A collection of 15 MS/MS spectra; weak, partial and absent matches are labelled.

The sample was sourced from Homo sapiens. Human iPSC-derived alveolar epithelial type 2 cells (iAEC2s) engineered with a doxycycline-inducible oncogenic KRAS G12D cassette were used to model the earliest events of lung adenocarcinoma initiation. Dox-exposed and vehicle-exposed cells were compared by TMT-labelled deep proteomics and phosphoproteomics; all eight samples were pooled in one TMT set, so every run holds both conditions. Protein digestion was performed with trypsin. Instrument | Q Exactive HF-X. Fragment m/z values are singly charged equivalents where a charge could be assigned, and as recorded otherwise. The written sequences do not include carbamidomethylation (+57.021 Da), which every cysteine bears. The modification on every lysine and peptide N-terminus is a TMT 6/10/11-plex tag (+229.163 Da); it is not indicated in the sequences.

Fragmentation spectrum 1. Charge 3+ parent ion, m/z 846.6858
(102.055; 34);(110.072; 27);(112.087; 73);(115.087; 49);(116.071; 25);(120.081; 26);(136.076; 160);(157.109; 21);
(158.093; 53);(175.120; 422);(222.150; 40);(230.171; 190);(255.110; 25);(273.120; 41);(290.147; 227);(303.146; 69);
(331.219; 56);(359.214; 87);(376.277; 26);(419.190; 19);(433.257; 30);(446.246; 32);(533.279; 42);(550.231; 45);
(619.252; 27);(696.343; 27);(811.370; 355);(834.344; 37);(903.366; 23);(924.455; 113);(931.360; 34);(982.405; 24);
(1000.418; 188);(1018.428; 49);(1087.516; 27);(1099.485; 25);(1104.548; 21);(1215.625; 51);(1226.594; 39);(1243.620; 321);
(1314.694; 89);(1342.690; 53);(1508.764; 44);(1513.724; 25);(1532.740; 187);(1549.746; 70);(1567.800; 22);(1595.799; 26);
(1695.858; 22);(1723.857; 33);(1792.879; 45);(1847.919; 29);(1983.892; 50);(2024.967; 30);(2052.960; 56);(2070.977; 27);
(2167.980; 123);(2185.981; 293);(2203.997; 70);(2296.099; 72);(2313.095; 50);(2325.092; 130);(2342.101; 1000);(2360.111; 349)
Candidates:
  ESSYDIYRVPS(ph)SQS(ph)MEDR, 95%
Calculated monoisotopic mass: 2537.0386 Da
Labelled peaks: y1 +R (175.120), y2 +D (290.147), y3 +E (419.190), y4 +M (550.231), b1 +E (359.214), b2 +S (446.246), b3 +S (533.279), b4 +Y (696.343), b5 +D (811.370), b6 +I (924.455), b7 +Y (1087.516), b8 +R (1243.620), b9 +V (1342.690), y1-H2O (157.109), y1-NH3 (158.093), y2-NH3 (273.120), y5-H3PO4 (619.252), y7-H3PO4 (834.344), b8-NH3 (1226.594), b11-H3PO4 (1508.764), b12-H3PO4 (1595.799), b13-H3PO4 (1723.857), a1 (331.219), a8 (1215.625), a9 (1314.694), internal IYR (433.257), imm(E) (102.055), imm(R-NH3) (112.087), imm(Y) (136.076), intact tag (230.171)

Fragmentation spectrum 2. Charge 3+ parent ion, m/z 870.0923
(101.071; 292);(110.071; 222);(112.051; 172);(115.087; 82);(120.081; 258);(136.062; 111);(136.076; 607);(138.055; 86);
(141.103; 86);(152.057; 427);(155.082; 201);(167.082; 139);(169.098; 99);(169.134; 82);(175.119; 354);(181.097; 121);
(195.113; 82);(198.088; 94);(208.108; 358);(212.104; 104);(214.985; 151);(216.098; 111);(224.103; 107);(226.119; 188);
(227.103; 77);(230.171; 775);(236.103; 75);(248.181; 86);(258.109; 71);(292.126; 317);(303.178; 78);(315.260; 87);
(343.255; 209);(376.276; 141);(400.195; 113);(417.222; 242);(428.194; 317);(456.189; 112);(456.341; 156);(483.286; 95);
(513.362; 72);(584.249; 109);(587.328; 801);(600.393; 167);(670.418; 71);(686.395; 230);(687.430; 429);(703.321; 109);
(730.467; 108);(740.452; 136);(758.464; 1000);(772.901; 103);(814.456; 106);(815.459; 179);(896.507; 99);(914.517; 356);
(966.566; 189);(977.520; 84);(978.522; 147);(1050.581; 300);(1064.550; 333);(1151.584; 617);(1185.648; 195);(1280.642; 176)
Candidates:
  LLGSSASS(ph)PGYQSSYQVGINQR, 75%
  LLGSSAS(ph)SPGYQSSYQVGINQR, 20%
Localization is not certain.
Labelled peaks (top candidate): y1 +R (175.119), y2 +Q (303.178), y3 +N (417.222), y5 +GI (587.328), y6 +V (686.395), y7 +Q (814.456), y8 +Y (977.520), y9 +S (1064.550), y10 +S (1151.584), b1 +L (343.255), b2 +L (456.341), b3 +G (513.362), b4 +S (600.393), b5 +S (687.430), b6 +A (758.464), y3-NH3 (400.195), b6-H2O (740.452), b8-H3PO4 (914.517), a1 (315.260), a6 (730.467), internal PG (155.082), internal QS-H2O (198.088), internal QS (216.098), imm(Q) (101.071), imm(Y) (136.076), intact tag (230.171)

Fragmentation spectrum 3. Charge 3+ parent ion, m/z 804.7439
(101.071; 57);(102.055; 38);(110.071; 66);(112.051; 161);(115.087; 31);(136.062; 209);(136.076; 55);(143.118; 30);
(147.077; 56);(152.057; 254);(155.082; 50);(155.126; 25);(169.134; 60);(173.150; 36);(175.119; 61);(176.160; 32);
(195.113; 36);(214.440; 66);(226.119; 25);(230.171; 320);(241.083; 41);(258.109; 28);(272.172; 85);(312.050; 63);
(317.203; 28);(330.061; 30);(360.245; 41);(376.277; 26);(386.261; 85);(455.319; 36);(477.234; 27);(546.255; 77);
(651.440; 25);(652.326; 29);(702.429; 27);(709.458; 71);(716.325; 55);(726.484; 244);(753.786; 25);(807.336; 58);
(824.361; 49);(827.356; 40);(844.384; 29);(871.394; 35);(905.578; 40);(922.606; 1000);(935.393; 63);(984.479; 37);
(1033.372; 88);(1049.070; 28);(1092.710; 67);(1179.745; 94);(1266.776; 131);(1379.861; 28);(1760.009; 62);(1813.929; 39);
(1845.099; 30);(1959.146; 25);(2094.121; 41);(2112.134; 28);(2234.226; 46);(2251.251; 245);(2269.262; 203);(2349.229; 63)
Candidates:
  SCS(ph)M(ox)NQLSSGIPVPKPR, 99%
Calculated monoisotopic mass: 2411.2108 Da
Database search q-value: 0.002
Labelled peaks: y1 +R (175.119), y2 +P (272.172), y4 +PK (726.484), y6 +PV (922.606), y8 +GI (1092.710), y9 +S (1179.745), y10 +S (1266.776), y11 +L (1379.861), b1 +S (317.203), b2 +C (477.234), b6 (1033.372), y4-NH3 (709.458), y6-NH3 (905.578), b3-H3PO4 (546.255), b5-H3PO4 (807.336), b6-H3PO4 (935.393), internal PK (455.319), internal PVPK (651.440), imm(Q) (101.071), intact tag (230.171)

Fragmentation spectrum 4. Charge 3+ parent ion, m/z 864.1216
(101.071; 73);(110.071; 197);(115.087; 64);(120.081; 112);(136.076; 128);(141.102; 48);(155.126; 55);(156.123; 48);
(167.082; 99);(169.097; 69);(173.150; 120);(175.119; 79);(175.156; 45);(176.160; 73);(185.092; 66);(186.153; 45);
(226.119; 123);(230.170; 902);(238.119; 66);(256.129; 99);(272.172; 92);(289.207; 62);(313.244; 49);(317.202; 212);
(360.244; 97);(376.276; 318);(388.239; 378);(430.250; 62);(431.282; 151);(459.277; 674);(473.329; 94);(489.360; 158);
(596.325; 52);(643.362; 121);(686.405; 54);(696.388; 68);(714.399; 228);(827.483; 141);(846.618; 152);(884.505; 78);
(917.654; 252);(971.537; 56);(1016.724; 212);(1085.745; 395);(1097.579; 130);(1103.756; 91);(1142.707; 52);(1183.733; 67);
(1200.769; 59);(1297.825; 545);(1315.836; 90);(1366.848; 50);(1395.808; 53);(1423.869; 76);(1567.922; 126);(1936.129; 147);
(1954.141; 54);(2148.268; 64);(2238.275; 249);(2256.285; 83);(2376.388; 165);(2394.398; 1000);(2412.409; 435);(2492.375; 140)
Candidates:
  SAAPSALGSGS(ph)PDS(ph)VAKLK, 98%
Calculated monoisotopic mass: 2589.3425 Da
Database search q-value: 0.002
Labelled peaks: y1 +K (376.276), y2 +L (489.360), y3 +K (846.618), y4 +A (917.654), y5 +V (1016.724), y6 +S(ph) (1183.733), y8 +PD (1395.808), b1 +S (317.202), b2 +A (388.239), b3 +A (459.277), b5 +PS (643.362), b6 +A (714.399), b7 +L (827.483), b8 +G (884.505), b9 +S (971.537), y6-H3PO4 (1085.745), y7-H3PO4 (1200.769), y8-H3PO4 (1297.825), b6-H2O (696.388), b11-H3PO4 (1097.579), a1 (289.207), a2 (360.244), a3 (431.282), a6 (686.405), internal AP-CO (141.102), internal PS-H2O (167.082), internal AP (169.097), internal PS (185.092), internal APS-H2O (238.119), internal APS (256.129), intact tag (230.170)

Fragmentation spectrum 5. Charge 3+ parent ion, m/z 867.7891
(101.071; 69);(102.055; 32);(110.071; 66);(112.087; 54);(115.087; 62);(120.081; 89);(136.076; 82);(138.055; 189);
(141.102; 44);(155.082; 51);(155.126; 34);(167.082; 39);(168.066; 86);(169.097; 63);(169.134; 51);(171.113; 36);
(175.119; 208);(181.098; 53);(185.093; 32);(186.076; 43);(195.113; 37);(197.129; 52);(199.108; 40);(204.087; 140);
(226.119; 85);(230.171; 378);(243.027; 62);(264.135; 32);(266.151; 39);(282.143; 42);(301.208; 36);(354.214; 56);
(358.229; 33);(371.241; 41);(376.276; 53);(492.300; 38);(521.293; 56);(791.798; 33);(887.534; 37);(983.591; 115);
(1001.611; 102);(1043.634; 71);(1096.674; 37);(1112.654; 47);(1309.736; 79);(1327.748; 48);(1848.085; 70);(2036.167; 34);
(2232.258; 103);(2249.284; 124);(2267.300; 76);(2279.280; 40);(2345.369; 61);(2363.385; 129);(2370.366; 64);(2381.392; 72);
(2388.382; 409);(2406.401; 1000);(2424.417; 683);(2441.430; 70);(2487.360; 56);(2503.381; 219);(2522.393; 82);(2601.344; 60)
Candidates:
  AGYPLRRS(ph)QS(ph)LPTTLLSPVR, 85%
Calculated monoisotopic mass: 2600.3444 Da
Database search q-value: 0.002
Labelled peaks: y1 +R (175.119), y3 +PV (371.241), y9 (983.591), y9++ (492.300), y10 +L (1096.674), b1 +A (301.208), b2 +G (358.229), b3 +Y (521.293), b6 +PLR (887.534), b7 +R (1043.634), y3-NH3 (354.214), b8-H3PO4 (1112.654), prec (2601.344), imm(Q) (101.071), imm(R-NH3) (112.087), imm(Y) (136.076), intact tag (230.171)

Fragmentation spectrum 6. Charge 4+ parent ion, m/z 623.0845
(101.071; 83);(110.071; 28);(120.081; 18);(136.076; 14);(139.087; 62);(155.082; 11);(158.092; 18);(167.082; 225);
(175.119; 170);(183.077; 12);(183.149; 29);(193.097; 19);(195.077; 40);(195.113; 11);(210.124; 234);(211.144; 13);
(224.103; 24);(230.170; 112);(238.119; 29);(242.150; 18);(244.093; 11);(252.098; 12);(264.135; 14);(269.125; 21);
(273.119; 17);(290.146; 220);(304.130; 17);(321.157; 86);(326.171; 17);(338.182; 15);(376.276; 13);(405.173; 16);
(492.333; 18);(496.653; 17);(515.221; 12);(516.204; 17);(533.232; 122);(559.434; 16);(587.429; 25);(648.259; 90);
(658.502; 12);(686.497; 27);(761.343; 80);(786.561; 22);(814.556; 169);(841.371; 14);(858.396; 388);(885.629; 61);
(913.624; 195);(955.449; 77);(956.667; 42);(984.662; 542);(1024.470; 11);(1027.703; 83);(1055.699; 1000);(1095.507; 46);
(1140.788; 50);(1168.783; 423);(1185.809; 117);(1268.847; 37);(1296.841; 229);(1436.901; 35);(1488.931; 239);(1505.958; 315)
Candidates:
  KVQVAALQAS(ph)PPLDQDDR, 99%
Calculated monoisotopic mass: 2488.3092 Da
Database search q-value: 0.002
Labelled peaks: y1 +R (175.119), y2 +D (290.146), y3 +D (405.173), y4 +Q (533.232), y5 +D (648.259), y6 +L (761.343), y7 +P (858.396), y8 +P (955.449), b1 +K (587.429), b2 +V (686.497), b3 +Q (814.556), b4 +V (913.624), b5 +A (984.662), b6 +A (1055.699), b7 +L (1168.783), b8 +Q (1296.841), y1-NH3 (158.092), y2-NH3 (273.119), y4-H2O (515.221), y4-NH3 (516.204), y7-NH3 (841.371), y9-H3PO4 (1024.470), y10-H3PO4 (1095.507), b10-H3PO4 (1436.901), a1 (559.434), a2 (658.502), a3 (786.561), a4 (885.629), a5 (956.667), a6 (1027.703), a7 (1140.788), a8 (1268.847), internal PL-CO (183.149), internal PP (195.113), internal PL (211.144), internal LQ (242.150), internal DQ (244.093), internal PLD (326.171), imm(Q) (101.071), intact tag (230.170)

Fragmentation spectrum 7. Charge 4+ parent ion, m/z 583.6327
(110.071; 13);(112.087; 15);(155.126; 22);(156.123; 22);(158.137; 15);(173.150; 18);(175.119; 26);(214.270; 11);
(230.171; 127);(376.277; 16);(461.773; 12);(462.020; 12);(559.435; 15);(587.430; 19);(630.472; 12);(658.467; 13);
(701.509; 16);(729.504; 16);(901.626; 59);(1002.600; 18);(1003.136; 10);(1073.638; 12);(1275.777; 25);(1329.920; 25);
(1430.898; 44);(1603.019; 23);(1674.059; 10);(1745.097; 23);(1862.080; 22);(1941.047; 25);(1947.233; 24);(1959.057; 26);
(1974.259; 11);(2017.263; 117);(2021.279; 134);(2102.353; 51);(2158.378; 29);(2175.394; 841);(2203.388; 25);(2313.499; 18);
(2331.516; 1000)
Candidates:
  KAASGEAKPKAK, 90%
Calculated monoisotopic mass: 2330.5024 Da
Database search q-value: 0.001
Labelled peaks: y1 +K (376.277), y4 +PKA (901.626), y6 +AK (1329.920), y9 +SGE (1603.019), y10 +A (1674.059), y11 +A (1745.097), b1 +K (587.430), b2 +A (658.467), b3 +A (729.504), b6 +SGE (1002.600), b7 +A (1073.638), b8 +K (1430.898), a1 (559.435), a2 (630.472), a3 (701.509), prec (2331.516), intact tag (230.171)

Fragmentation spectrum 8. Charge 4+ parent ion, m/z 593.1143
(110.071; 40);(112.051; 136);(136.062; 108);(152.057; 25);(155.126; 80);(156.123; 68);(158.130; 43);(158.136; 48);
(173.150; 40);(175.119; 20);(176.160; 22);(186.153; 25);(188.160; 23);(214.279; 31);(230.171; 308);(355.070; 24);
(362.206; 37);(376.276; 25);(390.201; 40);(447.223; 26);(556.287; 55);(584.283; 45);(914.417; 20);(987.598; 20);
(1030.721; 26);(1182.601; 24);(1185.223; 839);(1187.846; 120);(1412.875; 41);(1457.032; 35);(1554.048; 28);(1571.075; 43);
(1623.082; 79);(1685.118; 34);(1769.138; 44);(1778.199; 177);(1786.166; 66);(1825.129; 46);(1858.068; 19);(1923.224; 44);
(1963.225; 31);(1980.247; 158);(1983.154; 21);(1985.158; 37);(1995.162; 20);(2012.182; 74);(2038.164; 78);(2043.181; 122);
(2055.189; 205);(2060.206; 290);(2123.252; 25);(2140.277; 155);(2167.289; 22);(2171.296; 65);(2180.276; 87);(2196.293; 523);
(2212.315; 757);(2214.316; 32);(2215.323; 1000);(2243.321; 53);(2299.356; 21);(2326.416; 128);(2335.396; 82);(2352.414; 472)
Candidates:
  CGHTNNLRPKKK, 90%
Calculated monoisotopic mass: 2368.4297 Da
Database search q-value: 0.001
Labelled peaks: y1 +K (376.276), y4 +PKK (1187.846), y6 +LR (1457.032), y7 +N (1571.075), y8 +N (1685.118), y9 +T (1786.166), y10 +H (1923.224), y11 +G (1980.247), b1 +C (390.201), b2 +G (447.223), b3 +H (584.283), b8 (1182.601), y7-NH3 (1554.048), y9-NH3 (1769.138), y11-NH3 (1963.225), a1 (362.206), a3 (556.287), prec++ (1185.223), imm(H) (110.071), intact tag (230.171)

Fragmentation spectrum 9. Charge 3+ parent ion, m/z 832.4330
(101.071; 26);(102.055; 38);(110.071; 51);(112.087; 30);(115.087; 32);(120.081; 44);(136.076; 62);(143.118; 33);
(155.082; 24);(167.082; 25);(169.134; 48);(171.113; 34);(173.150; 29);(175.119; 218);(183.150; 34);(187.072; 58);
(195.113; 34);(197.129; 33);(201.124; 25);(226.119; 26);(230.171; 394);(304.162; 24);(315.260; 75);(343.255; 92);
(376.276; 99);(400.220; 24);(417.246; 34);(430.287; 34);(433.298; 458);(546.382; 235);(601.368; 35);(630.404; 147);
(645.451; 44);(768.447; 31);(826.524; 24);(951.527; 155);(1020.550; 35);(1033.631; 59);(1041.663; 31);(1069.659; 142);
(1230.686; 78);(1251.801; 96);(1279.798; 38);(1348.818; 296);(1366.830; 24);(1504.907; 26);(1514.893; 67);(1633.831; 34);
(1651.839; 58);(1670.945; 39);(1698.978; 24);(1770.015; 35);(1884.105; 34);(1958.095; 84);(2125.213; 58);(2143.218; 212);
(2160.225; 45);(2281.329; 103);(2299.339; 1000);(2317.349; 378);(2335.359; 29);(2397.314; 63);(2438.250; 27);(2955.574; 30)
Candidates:
  ISSLPVSRPIS(ph)PS(ph)PSAILER, 65%
  ISSLPVSRPIS(ph)PSPS(ph)AILER, 30%
Localization is not certain.
Labelled peaks (top candidate): y1 +R (175.119), y2 +E (304.162), y3 +L (417.246), y5 +AI (601.368), b1 +I (343.255), b2 +S (430.287), b4 +SL (630.404), b6 +PV (826.524), b8 +SR (1069.659), b10 +PI (1279.798), y3-NH3 (400.220), y9-H3PO4 (951.527), b11-H3PO4 (1348.818), a1 (315.260), a8 (1041.663), a10 (1251.801), imm(E) (102.055), imm(R-NH3) (112.087), intact tag (230.171)

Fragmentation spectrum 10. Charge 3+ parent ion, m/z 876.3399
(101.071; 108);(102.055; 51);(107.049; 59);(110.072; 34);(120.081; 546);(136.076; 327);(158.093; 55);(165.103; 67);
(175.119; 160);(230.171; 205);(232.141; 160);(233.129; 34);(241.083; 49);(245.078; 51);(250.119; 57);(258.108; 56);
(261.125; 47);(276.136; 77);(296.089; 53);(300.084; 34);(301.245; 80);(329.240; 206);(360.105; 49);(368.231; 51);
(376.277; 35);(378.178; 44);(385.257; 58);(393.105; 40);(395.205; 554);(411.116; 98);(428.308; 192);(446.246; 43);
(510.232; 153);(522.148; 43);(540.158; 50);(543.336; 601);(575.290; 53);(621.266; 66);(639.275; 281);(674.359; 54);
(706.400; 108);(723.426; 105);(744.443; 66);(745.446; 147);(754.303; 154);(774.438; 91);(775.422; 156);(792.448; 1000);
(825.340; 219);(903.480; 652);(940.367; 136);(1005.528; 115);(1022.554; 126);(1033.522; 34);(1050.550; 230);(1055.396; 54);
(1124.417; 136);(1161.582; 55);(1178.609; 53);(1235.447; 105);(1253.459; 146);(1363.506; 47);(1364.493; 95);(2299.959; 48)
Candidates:
  VVDYS(ph)QFQES(ph)DDADEDYGR, 99%
Calculated monoisotopic mass: 2625.9989 Da
Labelled peaks: y1 +R (175.119), y2 +G (232.141), y3 +Y (395.205), y4 +D (510.232), y5 +E (639.275), y6 +D (754.303), y7 +A (825.340), y8 +D (940.367), y9 +D (1055.396), b1 +V (329.240), b2 +V (428.308), b3 +D (543.336), b4 +Y (706.400), y1-NH3 (158.093), y3-NH3 (378.178), y5-H2O (621.266), y10-H3PO4 (1124.417), y11-H3PO4 (1253.459), b5-H3PO4 (775.422), b6-H3PO4 (903.480), b7-H3PO4 (1050.550), b8-H3PO4 (1178.609), a1 (301.245), internal DE (245.078), internal QE (258.108), internal QF (276.136), internal DED (360.105), imm(Q) (101.071), imm(E) (102.055), imm(F) (120.081), imm(Y) (136.076), intact tag (230.171)

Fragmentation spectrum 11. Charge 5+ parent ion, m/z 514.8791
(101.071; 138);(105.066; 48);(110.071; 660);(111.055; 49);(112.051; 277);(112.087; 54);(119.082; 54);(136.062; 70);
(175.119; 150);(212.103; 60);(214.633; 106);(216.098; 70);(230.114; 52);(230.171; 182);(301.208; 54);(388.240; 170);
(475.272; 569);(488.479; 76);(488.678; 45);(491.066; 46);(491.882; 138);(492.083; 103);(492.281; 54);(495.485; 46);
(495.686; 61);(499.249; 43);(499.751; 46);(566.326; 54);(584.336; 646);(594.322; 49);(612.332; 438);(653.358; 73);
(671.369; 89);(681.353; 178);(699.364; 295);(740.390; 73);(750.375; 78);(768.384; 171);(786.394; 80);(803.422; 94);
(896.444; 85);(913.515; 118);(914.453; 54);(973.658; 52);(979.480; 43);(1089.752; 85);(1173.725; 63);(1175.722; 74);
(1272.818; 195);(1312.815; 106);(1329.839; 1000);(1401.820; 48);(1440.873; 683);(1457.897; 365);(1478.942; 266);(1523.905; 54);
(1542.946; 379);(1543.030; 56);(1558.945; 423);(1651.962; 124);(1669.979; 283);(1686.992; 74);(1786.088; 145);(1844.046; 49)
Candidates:
  ASSHSSQTQGGGS(ph)VTKKR, 95%
Calculated monoisotopic mass: 2569.3582 Da
Labelled peaks: y1 +R (175.119), y5 (1089.752), b1 +A (301.208), b2 +S (388.240), b3 +S (475.272), b4 +H (612.332), b5 +S (699.364), b6 +S (786.394), b7 +Q (914.453), y4-NH3 (973.658), y8-H3PO4 (1272.818), y9-H3PO4 (1329.839), y10-H3PO4 (1457.897), y11-H3PO4 (1558.945), y12-H3PO4 (1686.992), b4-H2O (594.322), b5-H2O (681.353), b6-H2O (768.384), b7-H2O (896.444), b8-H2O++ (499.249), a4 (584.336), a5 (671.369), internal QT-H2O (212.103), internal SQ (216.098), internal QT (230.114), imm(Q) (101.071), imm(H) (110.071), imm(R-NH3) (112.087), intact tag (230.171), b8-H2O++ iso1 (499.751)

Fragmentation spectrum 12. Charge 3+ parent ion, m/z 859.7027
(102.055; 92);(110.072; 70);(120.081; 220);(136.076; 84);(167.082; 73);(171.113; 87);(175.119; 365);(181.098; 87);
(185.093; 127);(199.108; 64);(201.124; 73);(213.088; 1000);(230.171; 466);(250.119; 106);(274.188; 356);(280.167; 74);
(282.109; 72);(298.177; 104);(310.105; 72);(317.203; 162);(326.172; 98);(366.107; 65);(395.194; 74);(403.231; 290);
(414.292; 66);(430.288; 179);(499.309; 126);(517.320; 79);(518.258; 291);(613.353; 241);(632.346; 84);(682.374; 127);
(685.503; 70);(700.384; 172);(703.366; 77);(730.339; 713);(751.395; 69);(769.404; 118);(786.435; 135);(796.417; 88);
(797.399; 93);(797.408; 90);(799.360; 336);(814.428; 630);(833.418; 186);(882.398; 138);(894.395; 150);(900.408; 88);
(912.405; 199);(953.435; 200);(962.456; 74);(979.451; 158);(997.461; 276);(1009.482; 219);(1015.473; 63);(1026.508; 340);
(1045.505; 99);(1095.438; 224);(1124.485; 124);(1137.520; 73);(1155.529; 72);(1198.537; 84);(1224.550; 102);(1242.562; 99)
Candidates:
  SLSNS(ph)NPDISGTPTS(ph)PDDEVR, 70%
  SLS(ph)NSNPDISGTPTS(ph)PDDEVR, 25%
Localization is not certain.
Labelled peaks (top candidate): y1 +R (175.119), y2 +V (274.188), y3 +E (403.231), y4 +D (518.258), y6 +PD (730.339), y9 +PTS(ph) (1095.438), b1 +S (317.203), b2 +L (430.288), b3 +S (517.320), b6 +NS(ph)N (912.405), b8 +PD (1124.485), y7-H3PO4 (799.360), y8-H3PO4 (900.408), y9-H3PO4 (997.461), y11-H3PO4 (1155.529), y12-H3PO4 (1242.562), b3-H2O (499.309), b4-H2O (613.353), b5-H3PO4 (700.384), b6-H3PO4 (814.428), b6-H2O (894.395), b8-H3PO4 (1026.508), internal TP-CO (171.113), internal TP-H2O (181.098), internal PD-CO (185.093), internal TP (199.108), internal LS (201.124), internal PD (213.088), internal PDI (326.172), internal PTS(ph) (366.107), imm(E) (102.055), intact tag (230.171)

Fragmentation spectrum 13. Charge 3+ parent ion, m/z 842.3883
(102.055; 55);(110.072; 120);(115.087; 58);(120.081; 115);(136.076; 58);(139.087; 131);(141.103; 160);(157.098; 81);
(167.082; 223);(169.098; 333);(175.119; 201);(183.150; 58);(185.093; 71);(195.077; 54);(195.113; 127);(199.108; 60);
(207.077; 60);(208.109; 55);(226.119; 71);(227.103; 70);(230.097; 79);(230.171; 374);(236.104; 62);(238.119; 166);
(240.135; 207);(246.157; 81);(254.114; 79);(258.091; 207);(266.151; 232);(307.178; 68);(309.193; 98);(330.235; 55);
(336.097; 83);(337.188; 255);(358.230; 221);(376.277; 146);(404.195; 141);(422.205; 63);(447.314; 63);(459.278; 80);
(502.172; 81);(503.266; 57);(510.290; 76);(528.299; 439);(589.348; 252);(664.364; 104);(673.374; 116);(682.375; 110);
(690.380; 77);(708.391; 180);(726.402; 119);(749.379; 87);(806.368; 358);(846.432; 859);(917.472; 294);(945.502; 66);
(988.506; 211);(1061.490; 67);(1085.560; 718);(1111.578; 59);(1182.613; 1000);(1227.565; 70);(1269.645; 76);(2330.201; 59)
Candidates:
  QTS(ph)PTPAS(ph)PSPPAAPCPFVAR, 80%
  QTS(ph)PT(ph)PASPSPPAAPCPFVAR, 15%
Localization is not certain.
Labelled peaks (top candidate): y1 +R (175.119), y2 +A (246.157), y5 +PFV (589.348), y6 +C (749.379), y7 +P (846.432), y8 +A (917.472), y9 +A (988.506), y10 +P (1085.560), y11 +P (1182.613), y12 +S (1269.645), b1 +Q (358.230), b2 +T (459.278), b3-H3PO4 (528.299), b5-H3PO4 (726.402), b5-H2O (806.368), b8-H3PO4 (1061.490), a1 (330.235), internal PA-CO (141.103), internal PS-CO (157.098), internal PS-H2O (167.082), internal PA (169.098), internal PS (185.093), internal PP (195.113), internal PT (199.108), internal PC-CO (230.097), internal PAA (240.135), internal PC (258.091), internal PPA (266.151), internal PAS(ph) (336.097), internal PPAA (337.188), imm(F) (120.081), intact tag (230.171)

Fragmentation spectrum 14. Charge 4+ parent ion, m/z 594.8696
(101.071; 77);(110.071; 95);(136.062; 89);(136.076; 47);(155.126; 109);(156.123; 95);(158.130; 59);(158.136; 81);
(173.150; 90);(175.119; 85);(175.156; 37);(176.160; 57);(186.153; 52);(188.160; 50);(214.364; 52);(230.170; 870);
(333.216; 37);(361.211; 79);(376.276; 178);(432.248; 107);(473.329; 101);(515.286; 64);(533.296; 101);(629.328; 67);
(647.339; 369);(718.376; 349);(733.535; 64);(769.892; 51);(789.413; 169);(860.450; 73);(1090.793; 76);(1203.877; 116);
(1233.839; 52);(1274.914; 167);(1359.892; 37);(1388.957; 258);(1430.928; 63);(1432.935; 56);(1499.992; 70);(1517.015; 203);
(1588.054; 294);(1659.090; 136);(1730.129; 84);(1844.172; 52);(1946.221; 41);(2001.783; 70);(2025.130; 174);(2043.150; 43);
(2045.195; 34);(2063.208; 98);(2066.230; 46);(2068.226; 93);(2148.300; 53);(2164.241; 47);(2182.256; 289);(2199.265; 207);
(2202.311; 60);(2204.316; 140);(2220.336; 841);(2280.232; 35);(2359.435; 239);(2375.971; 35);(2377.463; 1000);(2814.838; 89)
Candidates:
  MATNAAAQNAIKKK, 99%
Calculated monoisotopic mass: 2375.4494 Da
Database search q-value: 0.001
Labelled peaks: y1 +K (376.276), y2 +K (733.535), y3 +K (1090.793), y4 +I (1203.877), y5 +A (1274.914), y6 +N (1388.957), y7 +Q (1517.015), y8 +A (1588.054), y9 +A (1659.090), y10 +A (1730.129), y11 +N (1844.172), b1 +M (361.211), b2 +A (432.248), b3 +T (533.296), b4 +N (647.339), b5 +A (718.376), b6 +A (789.413), b7 +A (860.450), y7-NH3 (1499.992), b3-H2O (515.286), b4-H2O (629.328), a1 (333.216), imm(Q) (101.071), intact tag (230.170)

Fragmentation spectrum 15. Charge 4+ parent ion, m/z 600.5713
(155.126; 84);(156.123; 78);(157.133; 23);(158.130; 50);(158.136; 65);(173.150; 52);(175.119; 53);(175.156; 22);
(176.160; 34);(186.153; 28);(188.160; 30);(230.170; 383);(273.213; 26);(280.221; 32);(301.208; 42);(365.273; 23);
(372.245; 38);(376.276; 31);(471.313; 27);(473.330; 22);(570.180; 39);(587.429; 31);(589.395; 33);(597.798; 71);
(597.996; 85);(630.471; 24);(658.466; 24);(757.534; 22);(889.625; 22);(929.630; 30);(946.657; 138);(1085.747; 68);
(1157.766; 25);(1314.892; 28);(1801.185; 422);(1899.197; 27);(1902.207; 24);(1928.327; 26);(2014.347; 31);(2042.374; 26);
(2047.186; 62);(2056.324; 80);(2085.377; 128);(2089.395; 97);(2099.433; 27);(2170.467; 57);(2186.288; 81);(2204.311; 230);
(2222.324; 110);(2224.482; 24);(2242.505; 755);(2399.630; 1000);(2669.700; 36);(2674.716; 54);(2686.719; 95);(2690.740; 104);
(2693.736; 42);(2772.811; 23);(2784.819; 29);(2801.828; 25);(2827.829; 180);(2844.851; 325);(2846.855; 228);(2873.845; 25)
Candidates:
  AVKRPASMY(ph)S(ph)TGKR, 25%
  AVKRPAS(ph)MY(ph)STGKR, 20%
  AVKRPASMY(ph)ST(ph)GKR, 20%
  AVKRPASMYS(ph)T(ph)GKR, 5%
Localization is not certain.
Labelled peaks (top candidate): y1 +R (175.119), y3 +GK (589.395), b1 +A (301.208), b3 +VK (757.534), a1 (273.213), intact tag (230.170)